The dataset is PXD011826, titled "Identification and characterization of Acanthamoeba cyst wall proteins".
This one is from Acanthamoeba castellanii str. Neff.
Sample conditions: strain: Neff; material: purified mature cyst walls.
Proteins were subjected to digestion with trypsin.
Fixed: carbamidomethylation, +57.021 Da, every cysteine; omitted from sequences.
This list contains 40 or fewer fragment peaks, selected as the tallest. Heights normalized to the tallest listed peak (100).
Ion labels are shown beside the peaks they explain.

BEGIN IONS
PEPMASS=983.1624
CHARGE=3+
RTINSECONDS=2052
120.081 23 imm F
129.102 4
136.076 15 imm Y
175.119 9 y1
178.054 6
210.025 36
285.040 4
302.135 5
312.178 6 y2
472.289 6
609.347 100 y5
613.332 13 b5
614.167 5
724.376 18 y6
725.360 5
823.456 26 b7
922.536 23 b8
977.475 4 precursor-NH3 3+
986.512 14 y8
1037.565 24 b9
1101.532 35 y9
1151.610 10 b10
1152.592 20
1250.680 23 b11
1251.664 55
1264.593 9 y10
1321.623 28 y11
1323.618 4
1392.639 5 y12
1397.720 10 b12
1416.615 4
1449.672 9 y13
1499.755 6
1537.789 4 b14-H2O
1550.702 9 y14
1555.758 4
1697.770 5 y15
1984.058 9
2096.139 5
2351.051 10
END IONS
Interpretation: [Acetyl]-ATLERPIVDNVFTGAGYDYVDPSLHR [0.99]
Elemental formula: C132H199N35O42 | Calculated monoisotopic mass: 2946.4512 Da | Precursor mass error: +4.8 ppm | Matched intensity: 69% | Protein's organism: Acanthamoeba castellanii | Residues whose order the peaks leave open: A1-R5, P6-I7, Y19-V20, P22-L24